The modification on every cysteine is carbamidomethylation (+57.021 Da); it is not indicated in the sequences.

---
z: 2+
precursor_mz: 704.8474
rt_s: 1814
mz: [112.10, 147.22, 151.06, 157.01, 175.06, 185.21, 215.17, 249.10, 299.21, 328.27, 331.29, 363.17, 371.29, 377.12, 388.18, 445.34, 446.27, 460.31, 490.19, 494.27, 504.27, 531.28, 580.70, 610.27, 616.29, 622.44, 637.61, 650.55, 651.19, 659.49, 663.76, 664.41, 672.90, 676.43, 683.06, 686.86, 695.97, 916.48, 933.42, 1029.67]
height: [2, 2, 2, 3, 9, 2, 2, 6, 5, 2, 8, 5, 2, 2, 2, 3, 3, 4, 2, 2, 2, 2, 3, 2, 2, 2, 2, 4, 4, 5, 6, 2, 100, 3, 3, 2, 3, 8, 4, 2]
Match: TM(ox)NLGTVSEERR
Chance of being right: 0.99
Formula: C55H97N19O22S; Monoisotopic mass: 1407.6776 Da; Error: +1.9 ppm; Intensity explained: 27%; Cleavages seen: 8 of 11; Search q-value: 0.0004
Fragment ions:
175.06: y(1)
249.10: b(2)
331.29: y(2)
363.17: b(3)
388.18: y(6)++
460.31: y(3)
616.29: b(6)-H2O
659.49: y(5)-NH3
676.43: y(5)
695.97: parent-H2O++
916.48: y(8)-NH3
933.42: y(8)
1029.67: y(9)-NH3

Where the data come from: Proteolysis: trypsin. Data acquired on Orbitrap Fusion Lumos. MS2 resolution: low (0.5 m/z tolerance).